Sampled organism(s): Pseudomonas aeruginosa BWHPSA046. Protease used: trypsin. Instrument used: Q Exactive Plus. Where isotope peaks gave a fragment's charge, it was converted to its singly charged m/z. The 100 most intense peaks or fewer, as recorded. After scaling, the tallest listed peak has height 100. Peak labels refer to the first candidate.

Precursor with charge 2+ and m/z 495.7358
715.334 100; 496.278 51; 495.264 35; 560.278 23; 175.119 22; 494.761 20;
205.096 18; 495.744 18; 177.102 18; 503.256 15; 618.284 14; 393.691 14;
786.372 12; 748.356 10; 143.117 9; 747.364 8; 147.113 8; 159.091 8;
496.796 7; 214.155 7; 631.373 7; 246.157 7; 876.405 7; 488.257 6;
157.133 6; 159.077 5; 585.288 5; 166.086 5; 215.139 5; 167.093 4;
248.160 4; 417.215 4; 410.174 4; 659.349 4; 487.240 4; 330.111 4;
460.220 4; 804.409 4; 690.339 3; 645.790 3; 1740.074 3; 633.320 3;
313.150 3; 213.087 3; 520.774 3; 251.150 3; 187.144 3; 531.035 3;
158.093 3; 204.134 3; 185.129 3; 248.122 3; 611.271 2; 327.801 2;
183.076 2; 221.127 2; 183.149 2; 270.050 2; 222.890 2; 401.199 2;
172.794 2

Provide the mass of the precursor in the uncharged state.
989.457 Da. Working: subtract the proton mass 1.00728 from the m/z, then multiply by 2.

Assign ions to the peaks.
175.119  y1
503.256  y4
618.284  y5
715.334  y6
786.372  y7
393.691  y7²⁺
205.096  b2
158.093  y1-NH3
177.102  a2
213.087  internal PD

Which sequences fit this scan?
  GFAPDEAQR	0.98

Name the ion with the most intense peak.
m/z 715.334 is identified as y6, representing the last 6 residues (PDEAQR), charge 1+.